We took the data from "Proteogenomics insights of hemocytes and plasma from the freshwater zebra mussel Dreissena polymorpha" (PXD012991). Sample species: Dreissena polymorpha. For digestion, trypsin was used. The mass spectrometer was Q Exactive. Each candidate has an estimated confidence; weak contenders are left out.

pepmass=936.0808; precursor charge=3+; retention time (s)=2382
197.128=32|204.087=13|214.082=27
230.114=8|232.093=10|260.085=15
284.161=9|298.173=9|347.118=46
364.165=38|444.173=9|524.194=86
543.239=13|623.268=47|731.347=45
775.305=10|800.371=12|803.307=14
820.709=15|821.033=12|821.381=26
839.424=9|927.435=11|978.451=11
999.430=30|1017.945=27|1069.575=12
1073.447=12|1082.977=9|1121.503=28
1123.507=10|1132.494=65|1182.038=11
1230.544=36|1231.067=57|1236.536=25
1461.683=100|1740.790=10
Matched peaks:
mz,ion
197.128,PV internal
214.082,b3-H2O
230.114,TQ internal
232.093,b3
260.085,SGD internal
298.173,PVT internal
347.118,b4
364.165,y3
444.173,b5
524.194,y4
543.239,b6
623.268,y5
731.347,y12++
978.451,y8
1017.945,y16++
1073.447,y17-NH3++
1123.507,y18-H2O++
1132.494,y18++
1182.038,y19++
1230.544,y20++
1236.536,y10
1461.683,y12
Best candidate: SSGDPVTQC(+57.02)EFHPKEENQIVC(+57.02)C(+57.02)GK, strong
PTMs: carbamidomethylation on C9, carbamidomethylation on C21 and carbamidomethylation on C22
Formula: C115H180N34O42S3
Mass error: +1.8 ppm
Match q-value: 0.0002
Observed mass: 2805.221 Da
Residues whose order the peaks leave open: S1-G3, T7-Q8, C9-H12, P13-K14, N17-I19, C22-K24